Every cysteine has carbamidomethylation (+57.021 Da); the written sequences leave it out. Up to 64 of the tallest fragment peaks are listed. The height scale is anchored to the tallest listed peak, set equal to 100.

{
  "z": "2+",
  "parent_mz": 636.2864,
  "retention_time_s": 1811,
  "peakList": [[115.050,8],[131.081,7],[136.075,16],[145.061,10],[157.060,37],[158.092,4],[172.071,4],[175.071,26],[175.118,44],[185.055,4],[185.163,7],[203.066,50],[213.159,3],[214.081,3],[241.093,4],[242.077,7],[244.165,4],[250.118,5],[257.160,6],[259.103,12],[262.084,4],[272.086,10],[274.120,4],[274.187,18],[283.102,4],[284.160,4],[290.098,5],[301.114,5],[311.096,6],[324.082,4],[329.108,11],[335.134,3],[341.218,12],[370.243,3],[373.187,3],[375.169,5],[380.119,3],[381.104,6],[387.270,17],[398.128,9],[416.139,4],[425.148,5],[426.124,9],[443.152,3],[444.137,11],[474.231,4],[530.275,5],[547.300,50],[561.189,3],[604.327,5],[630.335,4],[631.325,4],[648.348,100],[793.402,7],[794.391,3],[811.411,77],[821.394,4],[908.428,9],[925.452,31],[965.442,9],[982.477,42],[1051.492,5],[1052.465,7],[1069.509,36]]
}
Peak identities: 175.118 y1+ +R | 274.187 y2+ +V | 387.270 y3+ +L | 547.300 y4+ +C | 648.348 y5+ +T | 811.411 y6+ +Y | 925.452 y7+ +N | 982.477 y8+ +G | 1069.509 y9+ +S | 203.066 b2+ +SD | 290.098 b3+ +S | 158.092 y1-NH3+ | 257.160 y2-NH3+ | 370.243 y3-NH3+ | 530.275 y4-NH3+ | 630.335 y5-H2O+ | 631.325 y5-NH3+ | 793.402 y6-H2O+ | 794.391 y6-NH3+ | 908.428 y7-NH3+ | 965.442 y8-NH3+ | 1051.492 y9-H2O+ | 185.055 b2-H2O+ | 272.086 b3-H2O+ | 329.108 b4-H2O+ | 443.152 b5-H2O+ | 444.137 b5-NH3+ | 175.071 a2+ | 145.061 int(SG) | 172.071 int(GN) | 185.163 int(LV-CO) | 213.159 int(LV) | 241.093 int(SGN-H2O) | 259.103 int(SGN) | 262.084 int(TC) | 274.120 int(CL) | 335.134 int(GNY) | 373.187 int(CLV) | 375.169 int(TCL) | 425.148 int(YTC) | 136.075 imm. Y
Interpretation: SDSGNYTCLVR (prob. 99%)
PTMs: only the fixed ones
Molecular formula: C51H82N16O20S
Precursor mass error: -2.3 ppm
Matched intensity: 81%
Cleavages seen: 9 of 10
Measured neutral mass: 1270.558 Da
Residues whose order the peaks leave open: S1-D2

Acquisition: Recorded for this sample: run type: standard. MS/MS fragmentation: HCD. No biological sample was used; the peptides were synthesised.